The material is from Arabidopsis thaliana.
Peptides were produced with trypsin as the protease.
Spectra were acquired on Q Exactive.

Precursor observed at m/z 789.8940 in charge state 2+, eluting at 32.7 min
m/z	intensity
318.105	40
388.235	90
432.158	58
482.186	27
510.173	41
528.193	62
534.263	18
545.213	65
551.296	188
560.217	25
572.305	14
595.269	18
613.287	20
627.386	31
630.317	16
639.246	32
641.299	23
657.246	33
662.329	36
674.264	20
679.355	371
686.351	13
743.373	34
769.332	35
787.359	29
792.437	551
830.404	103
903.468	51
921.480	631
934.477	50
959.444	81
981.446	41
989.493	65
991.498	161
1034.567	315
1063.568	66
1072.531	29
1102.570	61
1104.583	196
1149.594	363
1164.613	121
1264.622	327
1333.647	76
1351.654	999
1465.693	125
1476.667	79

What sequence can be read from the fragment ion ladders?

The precursor at m/z 789.8940 with charge 2+ has a neutral mass of 1577.773 Da.

y-ion ladder, read starting at the C-terminus, from H2O plus a proton (19.018):
y? 388.235: +369.217 = a gap that this step does not resolve
y? 551.296: +163.061 = Y
y? 679.355: +128.059 = Q
y? 792.437: +113.082 = L/I
y? 921.480: +129.043 = E
y? 1034.567: +113.087 = L/I
y? 1149.594: +115.027 = D
y? 1264.622: +115.028 = D
y? 1351.654: +87.032 = S
y? 1465.693: +114.039 = N
Delta (MH+ - last y): 113.09 = L/I

b ions read from the N-terminal end; the starting point is a proton (1.007):
b? 545.213: +544.206 = a gap that this step does not resolve
b? 787.359: +242.146 = tentatively E + L/I, or K + N, order unknown
b? 1333.647: +546.288 = a gap that this step does not resolve
From the final b ion to the whole peptide (MH+ minus water): 227.12 = tentatively A + R, or L/I + N, or Q + V, order unknown

The complement of y 388.235 lies 142.09 from b 1333.647: possibly A + A

These steps get as far as LNSDDLELQY[gap 142.09][gap 227.12], leaving the gaps open. Leu and Ile weigh the same, so both are written L.

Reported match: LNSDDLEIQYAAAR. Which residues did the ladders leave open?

142.09 = AA (calculated 142.074)
227.12 = AR (calculated 227.138)
The peptide's calculated mass is 1577.769 Da.

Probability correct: 99%
Fragment annotation:
388.235 → y4
551.296 → y5
679.355 → y6
792.437 → y7
921.480 → y8
1034.567 → y9
1149.594 → y10
1264.622 → y11
1351.654 → y12
1465.693 → y13
545.213 → b5
787.359 → b7
1333.647 → b12
534.263 → y5-NH3
662.329 → y6-NH3
903.468 → y8-H2O
528.193 → b5-NH3
769.332 → b7-H2O